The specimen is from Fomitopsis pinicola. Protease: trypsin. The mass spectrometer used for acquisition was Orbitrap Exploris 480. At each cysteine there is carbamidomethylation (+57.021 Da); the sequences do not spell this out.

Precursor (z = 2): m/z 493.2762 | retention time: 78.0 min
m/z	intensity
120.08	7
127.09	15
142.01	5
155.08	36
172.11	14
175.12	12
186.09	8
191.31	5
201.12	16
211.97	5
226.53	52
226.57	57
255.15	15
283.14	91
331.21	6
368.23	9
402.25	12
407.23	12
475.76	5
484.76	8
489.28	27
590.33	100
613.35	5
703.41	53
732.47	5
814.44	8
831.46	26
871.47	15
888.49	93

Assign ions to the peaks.
175.12 y(1) +R; 331.21 y(3) +GV; 402.25 y(4) +A; 489.28 y(5) +S; 590.33 y(6) +T; 703.41 y(7) +I; 831.46 y(8) +Q; 888.49 y(9) +G; 155.08 b(2) +PG; 283.14 b(3) +Q; 814.44 y(8)-NH3; 407.23 y(8)-H2O 2+; 871.47 y(9)-NH3; 127.09 a(2); 255.15 a(3); 484.76 prec-NH3 2+; 186.09 int GQ

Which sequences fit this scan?
PGQITSAGVR (0.99)

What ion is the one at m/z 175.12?
The ion at m/z 175.12 is y(1), corresponding to the last residue (R), charge 1+.

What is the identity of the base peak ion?
m/z 590.33 is labelled y(6), which refers to the last 6 residues (TSAGVR), charge 1+.

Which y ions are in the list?
y1, y3, y4, y5, y6, y7, y8 and y9.

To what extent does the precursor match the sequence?
The theoretical m/z is 493.2749, which gives an error of +2.6 ppm.